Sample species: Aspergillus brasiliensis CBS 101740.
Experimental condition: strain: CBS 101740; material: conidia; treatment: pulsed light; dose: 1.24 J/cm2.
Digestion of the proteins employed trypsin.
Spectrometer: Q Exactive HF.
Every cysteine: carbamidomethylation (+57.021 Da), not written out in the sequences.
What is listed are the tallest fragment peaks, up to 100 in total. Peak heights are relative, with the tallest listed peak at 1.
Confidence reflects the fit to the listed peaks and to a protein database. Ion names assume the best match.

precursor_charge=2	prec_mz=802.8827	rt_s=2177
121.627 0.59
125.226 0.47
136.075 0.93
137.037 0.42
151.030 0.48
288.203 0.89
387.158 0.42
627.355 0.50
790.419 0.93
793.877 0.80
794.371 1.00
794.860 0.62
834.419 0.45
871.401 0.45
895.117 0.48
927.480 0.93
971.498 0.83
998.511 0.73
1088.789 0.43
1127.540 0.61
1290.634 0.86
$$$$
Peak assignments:
  627.355 y6
  790.419 y7 +Y
  927.480 y8 +H
  998.511 y9 +A
  1127.540 y10 +E
  1290.634 y11 +Y
  793.877 parent-H2O++
  794.371 parent-NH3++
  136.075 immonium Y
Matches:
1. QWYEAHYGQPIGR	99%
Formula: C74H101N21O20; Error: -1.4 ppm; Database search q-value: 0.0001; Protein: 40S ribosomal protein S8 (ASPBRDRAFT_193785, A0A1L9UTP4); Precursor neutral mass: 1603.751 Da; Residues the ladder does not order: Q1-W2, G8-R13